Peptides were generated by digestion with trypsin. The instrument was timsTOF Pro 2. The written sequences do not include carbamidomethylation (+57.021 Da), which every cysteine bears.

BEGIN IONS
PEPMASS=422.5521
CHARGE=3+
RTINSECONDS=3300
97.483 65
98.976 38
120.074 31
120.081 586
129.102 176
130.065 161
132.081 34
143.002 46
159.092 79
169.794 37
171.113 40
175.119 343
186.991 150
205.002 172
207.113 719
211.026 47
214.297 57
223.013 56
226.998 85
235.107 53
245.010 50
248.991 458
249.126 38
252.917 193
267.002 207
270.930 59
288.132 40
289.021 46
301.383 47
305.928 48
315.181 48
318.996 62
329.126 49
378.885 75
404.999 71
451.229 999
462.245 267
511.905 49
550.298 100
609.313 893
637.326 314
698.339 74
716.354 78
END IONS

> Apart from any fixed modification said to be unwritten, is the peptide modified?
No, nothing to report.

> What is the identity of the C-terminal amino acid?
That is arginine (R).

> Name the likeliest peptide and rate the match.
KWWQSVFER
Confidence: confident, 99%

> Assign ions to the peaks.
- 120.081: immonium F
- 159.092: immonium W
- 175.119: y1
- 315.181: b2
- 451.229: y3
- 550.298: y4
- 637.326: y5
- 698.339: b5-H2O
- 716.354: b5

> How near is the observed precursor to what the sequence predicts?
Calc. m/z 422.5524, error -0.6 ppm.

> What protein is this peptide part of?
PiggyBac transposable element-derived protein domain-containing protein (GSPATT00016627001, A0DFJ7), residues 626 to 634.

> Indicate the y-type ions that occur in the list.
y1, y3, y4 and y5.

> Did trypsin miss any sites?
1, namely after K1.